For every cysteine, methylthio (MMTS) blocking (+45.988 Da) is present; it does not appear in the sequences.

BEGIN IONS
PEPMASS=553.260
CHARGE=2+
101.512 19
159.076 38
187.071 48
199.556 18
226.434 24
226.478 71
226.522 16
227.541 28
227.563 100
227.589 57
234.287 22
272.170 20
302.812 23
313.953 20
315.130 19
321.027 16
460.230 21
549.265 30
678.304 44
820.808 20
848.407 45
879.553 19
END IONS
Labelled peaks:
272.170 y2
549.265 y4
678.304 y5
848.407 y7
460.230 y8(2+)
187.071 b2
315.130 b4
159.076 a2
Peptide candidates:
- DAAGLECKPR (very strong)
Elemental formula: C44H76N14O15S2
Intensity explained: 37%
Cleavages seen: 6 of 9
Residues the ladder does not order: D1-A2, C7-K8, P9-R10

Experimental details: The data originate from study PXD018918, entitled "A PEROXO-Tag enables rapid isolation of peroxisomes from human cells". organism=Homo sapiens. Recorded for this sample: strain: HEK293T; material: whole-cell lysate; extract: none (whole-cell digest); pool: Control-PEROXO and HA-PEROXO cells combined, high pH fractionated. The enzyme used for digestion was trypsin. Tandem mass spectra were obtained on Q Exactive HF-X.